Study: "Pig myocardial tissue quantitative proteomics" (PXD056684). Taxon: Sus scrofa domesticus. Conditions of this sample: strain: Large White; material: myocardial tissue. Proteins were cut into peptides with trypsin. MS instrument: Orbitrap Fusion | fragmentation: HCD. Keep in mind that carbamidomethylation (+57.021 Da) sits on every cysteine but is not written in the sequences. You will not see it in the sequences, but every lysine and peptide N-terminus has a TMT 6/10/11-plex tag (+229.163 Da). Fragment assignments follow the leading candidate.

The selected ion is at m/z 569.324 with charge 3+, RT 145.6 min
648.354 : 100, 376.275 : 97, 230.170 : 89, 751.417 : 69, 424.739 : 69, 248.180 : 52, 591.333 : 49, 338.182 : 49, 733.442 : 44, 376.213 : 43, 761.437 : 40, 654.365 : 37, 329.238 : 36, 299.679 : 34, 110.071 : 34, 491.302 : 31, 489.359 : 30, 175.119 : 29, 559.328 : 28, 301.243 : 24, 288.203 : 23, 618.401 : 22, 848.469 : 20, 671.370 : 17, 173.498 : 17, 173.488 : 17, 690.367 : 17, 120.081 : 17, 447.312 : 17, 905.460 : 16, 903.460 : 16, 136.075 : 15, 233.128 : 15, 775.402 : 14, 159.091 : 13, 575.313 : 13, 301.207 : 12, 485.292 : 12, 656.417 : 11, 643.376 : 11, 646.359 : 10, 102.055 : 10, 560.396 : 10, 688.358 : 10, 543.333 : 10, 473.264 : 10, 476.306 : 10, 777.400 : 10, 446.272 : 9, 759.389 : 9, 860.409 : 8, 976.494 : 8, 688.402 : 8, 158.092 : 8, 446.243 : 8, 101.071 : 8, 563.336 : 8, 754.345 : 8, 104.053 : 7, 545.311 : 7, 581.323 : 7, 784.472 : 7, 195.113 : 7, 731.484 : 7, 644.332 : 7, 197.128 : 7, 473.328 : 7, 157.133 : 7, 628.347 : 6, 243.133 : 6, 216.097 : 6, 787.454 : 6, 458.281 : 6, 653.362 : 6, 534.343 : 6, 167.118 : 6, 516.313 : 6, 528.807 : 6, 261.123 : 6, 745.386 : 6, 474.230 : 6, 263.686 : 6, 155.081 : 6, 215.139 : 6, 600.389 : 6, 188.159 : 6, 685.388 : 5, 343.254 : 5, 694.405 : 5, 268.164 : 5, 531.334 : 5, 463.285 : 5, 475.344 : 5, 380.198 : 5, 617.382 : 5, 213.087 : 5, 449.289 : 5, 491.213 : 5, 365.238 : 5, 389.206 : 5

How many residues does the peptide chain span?
Residue count: 11.

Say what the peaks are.
y1 at 376.28, y2 at 491.30, y3 at 654.37, y4 at 751.42, y4(2+) at 376.21, y5 at 848.47, y5(2+) at 424.74, y6(2+) at 473.26, b1 at 329.24, b2 at 476.31, b3 at 591.33, b4 at 648.35, b5 at 761.44, a1 at 301.24, a3 at 563.34, a5 at 733.44, int. GIP at 268.16, imm F at 120.08, imm Y at 136.08, cleaved tag at 230.17

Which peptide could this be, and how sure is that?
VFDGIPPPYDK (0.99)

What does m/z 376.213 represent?
m/z 376.213 is labelled y4(2+), which refers to the last 4 residues (PYDK), charge 2+.

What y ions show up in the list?
y1, y2, y3, y4, y5 and y6.

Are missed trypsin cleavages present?
No, none.